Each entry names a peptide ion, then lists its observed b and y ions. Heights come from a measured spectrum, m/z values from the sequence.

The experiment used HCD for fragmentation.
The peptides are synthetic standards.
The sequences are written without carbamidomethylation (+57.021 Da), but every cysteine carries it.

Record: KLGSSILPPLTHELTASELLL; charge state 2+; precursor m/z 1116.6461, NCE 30
242.186 50 = b2
245.186 40 = y2
299.208 10 = b3
386.240 30 = b4
473.272 50 = b5
574.345 10 = y5
586.356 240 = b6
622.872 30 = b12 2+
687.393 190 = b13 2+
699.440 999 = b7
743.935 150 = b14 2+
794.459 180 = b15 2+
796.493 50 = b8
829.977 200 = b16 2+
859.513 20 = y8
873.493 180 = b17 2+
924.030 100 = y17 2+
938.015 629 = b18 2+
994.557 859 = b19 2+
1006.630 70 = b10
1051.099 509 = b20 2+
1125.615 40 = y10
1226.663 30 = y11
1244.736 30 = b12
1373.779 30 = b13
1486.863 10 = b14
1533.852 100 = y14

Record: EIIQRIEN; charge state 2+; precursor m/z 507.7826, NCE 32
133.061 280 = y1
243.134 250 = b2
262.103 40 = y2
266.148 30 = y4 2+
320.692 40 = b5 2+
356.218 20 = b3
386.719 70 = y6 2+
531.289 360 = y4
640.378 200 = b5
659.347 829 = y5
753.462 20 = b6
772.431 999 = y6
882.504 100 = b7
885.515 30 = y7

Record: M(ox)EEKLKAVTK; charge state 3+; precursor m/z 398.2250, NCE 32
147.113 679 = y1
174.118 30 = y3 2+
209.637 30 = y4 2+
248.160 959 = y2
273.684 130 = y5 2+
277.085 100 = b2
330.226 110 = y6 2+
347.229 340 = y3
394.274 180 = y7 2+
406.128 90 = b3
418.266 999 = y4
423.723 50 = b7 2+
458.795 160 = y8 2+
473.257 40 = b8 2+
523.316 120 = y9 2+
546.361 330 = y5
647.307 40 = b5
659.445 250 = y6
787.540 40 = y7

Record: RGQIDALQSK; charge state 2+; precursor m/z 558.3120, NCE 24
147.113 300 = y1
234.145 819 = y2
321.172 30 = b6 2+
362.203 190 = y3
377.714 140 = b7 2+
441.743 100 = b8 2+
455.272 60 = b4
475.287 30 = y4
485.259 120 = b9 2+
546.325 809 = y5
570.299 999 = b5
641.337 320 = b6
661.352 100 = y6
754.421 519 = b7
882.479 889 = b8
969.511 290 = b9

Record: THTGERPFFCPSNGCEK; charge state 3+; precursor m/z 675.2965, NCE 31
147.113 120 = y1
239.114 999 = b2
276.155 80 = y2
340.162 90 = b3
341.667 20 = b6 2+
396.171 40 = y7 2+
436.186 60 = y3
463.728 20 = b8 2+
476.187 20 = y8 2+
493.208 100 = y4
537.262 10 = b9 2+
607.250 60 = y5
617.277 50 = b10 2+
671.781 10 = y11 2+
682.327 20 = b6
694.282 50 = y6
749.832 40 = y12 2+
766.341 10 = b13 2+
791.335 260 = y7
794.852 20 = b14 2+
814.353 20 = y13 2+
842.864 330 = y14 2+
893.388 879 = y15 2+
926.448 10 = b8
951.366 60 = y8
1073.516 20 = b9
1098.434 20 = y9
1233.547 10 = b10
1342.555 50 = y11

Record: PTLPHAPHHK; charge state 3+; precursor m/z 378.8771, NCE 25
147.113 130 = y1
199.108 100 = b2
273.655 999 = b5 2+
284.172 200 = y2
295.164 110 = y5 2+
309.174 270 = b6 2+
312.192 30 = b3
363.693 110 = y6 2+
409.245 30 = b4
412.220 729 = y7 2+
421.231 90 = y3
426.230 100 = b8 2+
468.762 180 = y8 2+
518.283 470 = y4
519.286 340 = y9 2+
546.303 40 = b5
589.320 150 = y5
726.379 40 = y6
823.432 120 = y7
851.452 50 = b8

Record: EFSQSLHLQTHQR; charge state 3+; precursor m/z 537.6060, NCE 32
175.119 160 = y1
220.622 20 = y3 2+
277.118 30 = b2
303.178 110 = y2
391.717 140 = y6 2+
440.236 190 = y3
460.246 569 = y7 2+
516.789 230 = y8 2+
541.284 260 = y4
560.305 819 = y9 2+
624.334 150 = y10 2+
667.850 999 = y11 2+
669.343 400 = y5
741.384 100 = y12 2+
782.427 430 = y6
919.486 200 = y7
1119.602 40 = y9

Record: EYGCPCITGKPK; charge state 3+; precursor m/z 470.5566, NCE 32
147.113 100 = y1
215.145 30 = y4 2+
244.166 350 = y2
265.668 30 = y5 2+
293.113 10 = b2
372.261 40 = y3
402.226 70 = y7 2+
429.282 110 = y4
450.752 999 = y8 2+
510.165 20 = b4
530.330 370 = y5
530.768 90 = y9 2+
559.278 70 = y10 2+
643.414 250 = y6
767.249 10 = b6
803.444 200 = y7
900.497 250 = y8

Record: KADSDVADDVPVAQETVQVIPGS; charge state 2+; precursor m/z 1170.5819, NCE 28
200.139 34 = b2
260.124 999 = y3
373.208 218 = y4
517.225 46 = b5
600.335 57 = y6
616.294 80 = b6
687.331 115 = b7
706.339 57 = b14 2+
770.860 126 = b15 2+
802.358 80 = b8
821.384 149 = b16 2+
870.918 92 = b17 2+
917.385 172 = b9
934.947 402 = b18 2+
984.481 528 = b19 2+
1016.453 804 = b10
1041.023 138 = b20 2+
1118.061 46 = b22 2+
1212.574 172 = b12
1283.611 46 = b13
1324.711 34 = y13

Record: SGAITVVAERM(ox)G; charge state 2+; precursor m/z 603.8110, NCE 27
145.061 80 = b2
216.098 579 = b3
223.075 60 = y2
329.182 260 = b4
379.176 100 = y3
389.200 10 = y7 2+
430.230 180 = b5
439.724 20 = y8 2+
492.777 20 = b10 2+
496.266 40 = y9 2+
508.218 200 = y4
529.298 170 = b6
579.255 519 = y5
628.366 60 = b7
678.324 999 = y6
699.404 20 = b8
777.392 470 = y7
878.440 919 = y8
984.547 40 = b10
991.524 80 = y9

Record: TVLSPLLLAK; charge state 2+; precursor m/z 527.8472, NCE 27
147.113 20 = y1
201.123 529 = b2
218.150 20 = y2
314.207 70 = b3
327.731 80 = y6 2+
331.234 20 = y3
401.239 30 = b4
427.789 20 = y8 2+
444.318 20 = y4
654.455 240 = y6
741.487 320 = y7
854.571 999 = y8

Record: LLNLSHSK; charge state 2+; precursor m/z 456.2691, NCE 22
147.113 20 = y1
227.175 360 = b2
234.145 40 = y2
341.218 110 = b3
343.185 110 = y6 2+
371.204 30 = y3
399.727 160 = y7 2+
454.302 20 = b4
458.236 160 = y4
571.320 130 = y5
678.393 20 = b6
685.363 999 = y6
765.425 20 = b7
798.447 130 = y7